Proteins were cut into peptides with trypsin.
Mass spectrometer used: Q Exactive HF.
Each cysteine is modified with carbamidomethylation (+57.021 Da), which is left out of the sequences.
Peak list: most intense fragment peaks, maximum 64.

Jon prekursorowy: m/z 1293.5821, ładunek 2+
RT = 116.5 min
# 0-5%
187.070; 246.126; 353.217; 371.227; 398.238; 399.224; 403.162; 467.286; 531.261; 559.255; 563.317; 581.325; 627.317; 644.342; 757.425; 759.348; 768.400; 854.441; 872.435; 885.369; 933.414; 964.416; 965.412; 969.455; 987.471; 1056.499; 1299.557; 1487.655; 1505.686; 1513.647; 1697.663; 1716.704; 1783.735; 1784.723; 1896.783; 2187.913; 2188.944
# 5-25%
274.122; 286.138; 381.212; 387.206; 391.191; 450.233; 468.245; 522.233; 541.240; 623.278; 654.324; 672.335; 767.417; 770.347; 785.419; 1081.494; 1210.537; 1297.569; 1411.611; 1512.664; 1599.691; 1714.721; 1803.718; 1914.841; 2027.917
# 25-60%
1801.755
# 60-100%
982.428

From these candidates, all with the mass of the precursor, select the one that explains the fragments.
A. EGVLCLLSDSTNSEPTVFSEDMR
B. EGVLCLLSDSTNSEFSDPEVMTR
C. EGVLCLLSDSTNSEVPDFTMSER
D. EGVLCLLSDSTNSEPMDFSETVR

Answer: C (EGVLCLLSDSTNSEVPDFTMSER). Compare the matched b and y ions: 19 for A, 19 for B, 24 for C and 19 for D.

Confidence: probable
Interpreted peaks:
b2: 187.070
internal-LC-CO: 246.126
internal-LC: 274.122
b3: 286.138
a4: 371.227
b4-H2O: 381.212
internal-LCL: 387.206
y3: 391.191
b4: 399.224
y4: 522.233
a5: 531.261
b5-H2O: 541.240
b5: 559.255
y5: 623.278
a6: 644.342
b6-H2O: 654.324
b6: 672.335
a7: 757.425
b7-H2O: 767.417
y6: 770.347
b7: 785.419
b8-H2O: 854.441
y7: 885.369
y8-H2O: 964.416
y8-NH3: 965.412
b9-H2O: 969.455
y8: 982.428
b9: 987.471
b10-H2O: 1056.499
y9: 1081.494
y10: 1210.537
y11: 1297.569
y12: 1411.611
b14-H2O: 1487.655
b14: 1505.686
y13: 1512.664
y14: 1599.691
y15: 1714.721
y16-H2O: 1783.735
y16-NH3: 1784.723
y16: 1801.755
y17: 1914.841
y18: 2027.917